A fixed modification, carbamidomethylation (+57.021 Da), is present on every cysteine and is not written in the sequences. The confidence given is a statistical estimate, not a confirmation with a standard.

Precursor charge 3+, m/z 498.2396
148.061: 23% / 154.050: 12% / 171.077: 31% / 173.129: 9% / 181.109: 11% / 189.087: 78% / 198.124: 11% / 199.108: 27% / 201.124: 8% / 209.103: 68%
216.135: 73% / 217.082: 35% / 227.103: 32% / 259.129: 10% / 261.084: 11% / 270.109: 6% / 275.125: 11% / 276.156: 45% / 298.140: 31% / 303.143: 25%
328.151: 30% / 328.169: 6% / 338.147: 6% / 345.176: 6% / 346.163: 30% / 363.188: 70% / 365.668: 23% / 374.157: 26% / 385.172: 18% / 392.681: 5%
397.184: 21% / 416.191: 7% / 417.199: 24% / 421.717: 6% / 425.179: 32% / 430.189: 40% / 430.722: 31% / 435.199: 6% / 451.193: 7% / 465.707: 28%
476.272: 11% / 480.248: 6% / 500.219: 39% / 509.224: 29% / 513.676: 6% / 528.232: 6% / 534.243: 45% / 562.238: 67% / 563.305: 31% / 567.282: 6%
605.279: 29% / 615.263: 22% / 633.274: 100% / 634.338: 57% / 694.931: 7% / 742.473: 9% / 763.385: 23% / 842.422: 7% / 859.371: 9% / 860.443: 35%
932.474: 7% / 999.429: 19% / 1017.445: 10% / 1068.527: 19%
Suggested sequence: PETSVSEETGLKES (strong, 90%)
Mods: none
Calculated mass: 1491.6940 Da
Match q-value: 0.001
Neutral mass: 1491.697 Da
Explained peaks: 199.108 a2, 217.082 y2-H2O, 227.103 b2, 328.151 b3, 345.176 y3-H2O, 346.163 y3-NH3, 363.188 y3, 417.199 int(ETSV), 476.272 y4, 634.338 y6, 763.385 y7, 859.371 b8, 999.429 b10-H2O, 1017.445 b10

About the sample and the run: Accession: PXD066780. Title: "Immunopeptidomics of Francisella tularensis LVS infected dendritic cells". Measurement was carried out with no protease digestion. Acquired on Q Exactive.